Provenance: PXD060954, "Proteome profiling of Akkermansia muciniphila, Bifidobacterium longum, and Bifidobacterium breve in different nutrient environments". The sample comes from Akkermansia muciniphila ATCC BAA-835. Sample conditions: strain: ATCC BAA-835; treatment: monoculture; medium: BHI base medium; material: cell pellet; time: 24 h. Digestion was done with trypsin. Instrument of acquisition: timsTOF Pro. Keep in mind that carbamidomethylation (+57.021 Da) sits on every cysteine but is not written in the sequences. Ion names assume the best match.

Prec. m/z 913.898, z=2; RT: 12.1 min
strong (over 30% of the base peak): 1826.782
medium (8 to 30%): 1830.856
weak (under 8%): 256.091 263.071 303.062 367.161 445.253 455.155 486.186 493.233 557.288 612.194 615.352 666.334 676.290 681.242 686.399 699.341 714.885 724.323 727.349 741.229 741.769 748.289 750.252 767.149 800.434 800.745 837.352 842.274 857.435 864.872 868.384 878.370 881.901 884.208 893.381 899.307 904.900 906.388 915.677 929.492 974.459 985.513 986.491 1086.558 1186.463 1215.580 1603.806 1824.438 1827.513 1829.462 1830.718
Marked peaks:
m/z 256.09: b3-CH4SO
m/z 263.07: b2
m/z 445.25: y4
m/z 612.19: b5
m/z 615.35: y6
m/z 686.40: y7
m/z 741.23: b6
m/z 800.43: y8
m/z 842.27: b7
m/z 881.90: parent-CH4SO^2
m/z 899.31: b8
m/z 904.90: parent-H2O^2
m/z 985.51: y11
m/z 1086.56: y12
m/z 1826.78: parent
Leading candidate: M[Oxidation]DGYEETGAGNAGLNVGR [high, 99%]
PTMs: oxidation on M1 | Monoisotopic mass: 1825.7901 Da | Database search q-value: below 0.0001 | Precursor neutral mass: 1825.781 Da